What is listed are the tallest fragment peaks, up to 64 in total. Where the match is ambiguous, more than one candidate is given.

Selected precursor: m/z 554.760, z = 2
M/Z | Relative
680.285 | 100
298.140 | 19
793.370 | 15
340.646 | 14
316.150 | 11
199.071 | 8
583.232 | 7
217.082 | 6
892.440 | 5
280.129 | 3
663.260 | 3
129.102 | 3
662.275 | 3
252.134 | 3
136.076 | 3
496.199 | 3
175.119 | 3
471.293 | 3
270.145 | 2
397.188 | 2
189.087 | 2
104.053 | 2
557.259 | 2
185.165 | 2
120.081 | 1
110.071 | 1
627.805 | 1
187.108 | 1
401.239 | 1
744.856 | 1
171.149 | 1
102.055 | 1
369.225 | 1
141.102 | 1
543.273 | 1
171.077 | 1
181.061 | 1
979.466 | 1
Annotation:
a1: 102.055
Imm-M: 104.053
y1: 175.119
internal-SV: 187.108
a2: 189.087
b2-H2O: 199.071
b2: 217.082
b3-H2O: 298.140
b3: 316.150
y6++: 340.646
y7++: 397.188
y4: 496.199
y5: 583.232
y6-H2O: 662.275
y6-NH3: 663.260
y6: 680.285
y7: 793.370
y8: 892.440
y9: 979.466
Interpretation: ESVLPSSCMR
Conf.: very strong, 99%
Competing matches: nothing close
Theoretical neutral mass: 1107.5053 Da; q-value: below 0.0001; Protein match: Transketolase (Amuc_0530, B2UNZ8); Organism: Akkermansia muciniphila; Residues the ladder does not order: S7-M9

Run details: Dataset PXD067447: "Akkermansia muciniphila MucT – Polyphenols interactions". This sample is of Akkermansia muciniphila ATCC BAA-835 origin. Sample conditions: strain: MucT (ATCC BAA-835); material: cells; medium: basal medium; treatment: vehicle control; time: 21 h. The digestion used trypsin. Instrument: Orbitrap Exploris 480; fragmentation: HCD.